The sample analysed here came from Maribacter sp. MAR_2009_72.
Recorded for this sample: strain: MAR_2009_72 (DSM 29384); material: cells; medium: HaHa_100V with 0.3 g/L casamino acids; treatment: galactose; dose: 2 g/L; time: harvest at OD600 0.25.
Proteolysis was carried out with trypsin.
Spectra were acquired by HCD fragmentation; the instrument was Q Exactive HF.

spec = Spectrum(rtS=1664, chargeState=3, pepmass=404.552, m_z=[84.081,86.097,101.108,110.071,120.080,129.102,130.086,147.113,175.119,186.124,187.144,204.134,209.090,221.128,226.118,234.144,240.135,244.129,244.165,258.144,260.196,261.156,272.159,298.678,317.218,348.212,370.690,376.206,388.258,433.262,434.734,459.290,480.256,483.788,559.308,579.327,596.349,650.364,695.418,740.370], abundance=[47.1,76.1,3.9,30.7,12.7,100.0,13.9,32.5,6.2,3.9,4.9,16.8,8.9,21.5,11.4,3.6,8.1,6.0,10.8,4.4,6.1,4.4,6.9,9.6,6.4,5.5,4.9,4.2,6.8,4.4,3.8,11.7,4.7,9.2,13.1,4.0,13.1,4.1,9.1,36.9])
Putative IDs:
- LTEKPYAFSR 0.90
Elemental formula: C56H86N14O16; Explained intensity: 34%; Cleavages seen: 4 of 9; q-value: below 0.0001; Neutral mass: 1210.634 Da; Residues the ladder does not order: L1-E3, P5-Y6, A7-S9
Interpreted peaks:
86.097: imm(L/I)
84.081: imm(K-NH3)
740.370: y6
120.080: imm(F)
175.119: y1
370.690: y6++
187.144: a2
480.256: y4
101.108: imm(K)
434.734: y7++